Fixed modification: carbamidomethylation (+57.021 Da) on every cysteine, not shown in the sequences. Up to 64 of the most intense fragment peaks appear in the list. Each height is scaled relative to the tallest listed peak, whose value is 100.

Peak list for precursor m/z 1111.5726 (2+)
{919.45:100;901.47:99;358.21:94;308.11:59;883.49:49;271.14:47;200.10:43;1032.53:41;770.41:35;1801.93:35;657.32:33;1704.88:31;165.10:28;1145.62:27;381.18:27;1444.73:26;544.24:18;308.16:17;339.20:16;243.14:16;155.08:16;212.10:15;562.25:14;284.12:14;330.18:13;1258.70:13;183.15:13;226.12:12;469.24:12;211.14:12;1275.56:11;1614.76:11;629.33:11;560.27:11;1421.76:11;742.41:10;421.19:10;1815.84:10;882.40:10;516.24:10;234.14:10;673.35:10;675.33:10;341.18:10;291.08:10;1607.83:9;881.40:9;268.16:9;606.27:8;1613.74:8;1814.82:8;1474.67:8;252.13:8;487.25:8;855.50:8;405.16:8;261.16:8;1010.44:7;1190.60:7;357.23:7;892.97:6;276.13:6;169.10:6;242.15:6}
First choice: FCLPPGEYLIIPSTFEPNK (65%); alternatively FCLPPGEYLILPSTFEPNK (25%)
These differ only by I and L, which have the same mass.
Assignments for the leading candidate: 919.45 (y8), 901.47 (y16 2+), 358.21 (y3), 308.11 (b2), 1032.53 (y9), 1801.93 (y16), 657.32 (PPGEYL internal), 1704.88 (y15), 1145.62 (y10), 381.18 (PPGE internal), 544.24 (PPGEY internal), 243.14 (y2-H2O), 155.08 (PG internal), 212.10 (PN internal), 562.25 (PSTFE internal), 284.12 (PGE internal), 1258.70 (y11), 183.15 (LP-CO internal), 469.24 (y4-H2O), 211.14 (LP internal), 560.27 (PGEYL internal), 1421.76 (y12), 421.19 (b3), 673.35 (PGEYLI internal), 341.18 (y3-NH3), 1607.83 (y14), 252.13 (PPG internal), 487.25 (y4), 261.16 (y2), 1190.60 (b10)

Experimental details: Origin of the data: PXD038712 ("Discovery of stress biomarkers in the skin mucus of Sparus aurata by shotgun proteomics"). Organism: Sparus aurata. Sample details: material: skin mucus; treatment: hypoxia. Protease: trypsin. The measurements were made on Q Exactive.